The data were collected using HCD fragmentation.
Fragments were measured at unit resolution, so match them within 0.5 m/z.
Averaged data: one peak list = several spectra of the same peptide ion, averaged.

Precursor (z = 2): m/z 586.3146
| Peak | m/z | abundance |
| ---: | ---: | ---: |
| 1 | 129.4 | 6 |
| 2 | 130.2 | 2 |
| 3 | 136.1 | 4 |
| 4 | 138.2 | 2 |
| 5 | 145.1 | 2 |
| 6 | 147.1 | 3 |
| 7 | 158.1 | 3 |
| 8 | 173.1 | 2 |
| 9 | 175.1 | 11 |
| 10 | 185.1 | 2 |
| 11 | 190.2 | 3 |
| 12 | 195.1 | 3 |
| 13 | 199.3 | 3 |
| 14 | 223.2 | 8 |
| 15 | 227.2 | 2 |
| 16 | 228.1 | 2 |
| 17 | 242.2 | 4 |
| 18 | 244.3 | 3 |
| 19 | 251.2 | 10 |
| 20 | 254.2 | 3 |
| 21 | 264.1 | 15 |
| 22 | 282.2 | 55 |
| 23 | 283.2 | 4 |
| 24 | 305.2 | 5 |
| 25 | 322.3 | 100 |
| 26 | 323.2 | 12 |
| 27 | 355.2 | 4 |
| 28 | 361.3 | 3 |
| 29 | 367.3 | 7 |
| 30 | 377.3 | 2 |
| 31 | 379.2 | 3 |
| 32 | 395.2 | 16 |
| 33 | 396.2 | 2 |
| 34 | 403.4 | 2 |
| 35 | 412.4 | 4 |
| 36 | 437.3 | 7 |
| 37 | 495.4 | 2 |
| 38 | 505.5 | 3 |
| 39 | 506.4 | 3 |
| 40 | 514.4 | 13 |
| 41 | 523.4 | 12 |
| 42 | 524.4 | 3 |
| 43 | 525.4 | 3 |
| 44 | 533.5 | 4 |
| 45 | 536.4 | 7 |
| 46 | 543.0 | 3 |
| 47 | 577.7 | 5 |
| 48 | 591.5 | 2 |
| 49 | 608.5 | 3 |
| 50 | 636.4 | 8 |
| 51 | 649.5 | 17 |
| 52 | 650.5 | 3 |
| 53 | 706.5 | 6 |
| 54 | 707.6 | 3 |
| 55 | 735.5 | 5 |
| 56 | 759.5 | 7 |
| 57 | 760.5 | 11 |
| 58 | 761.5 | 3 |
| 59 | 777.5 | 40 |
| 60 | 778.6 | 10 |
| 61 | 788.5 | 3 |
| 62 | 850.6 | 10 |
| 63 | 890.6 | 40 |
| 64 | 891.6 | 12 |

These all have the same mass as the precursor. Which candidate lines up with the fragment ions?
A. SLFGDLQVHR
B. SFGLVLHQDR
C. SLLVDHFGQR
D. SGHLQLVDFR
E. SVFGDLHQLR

D; SGHLQLVDFR.

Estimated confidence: 99%
Interpreted peaks:
- 145.1: b2
- 175.1: y1
- 254.2: a3
- 264.1: b3-H2O
- 282.2: b3
- 322.3: y2
- 367.3: a4
- 377.3: b4-H2O
- 395.2: b4
- 396.2: b4+i
- 437.3: y3
- 495.4: a5
- 514.4: y8(2+)
- 523.4: b5
- 524.4: b5+i
- 536.4: y4
- 608.5: a6
- 636.4: b6
- 649.5: y5
- 650.5: y5+i
- 735.5: b7
- 759.5: y6-H2O
- 760.5: y6-NH3
- 761.5: y6-NH3+i
- 777.5: y6
- 778.6: y6+i
- 850.6: b8
- 890.6: y7
- 891.6: y7+i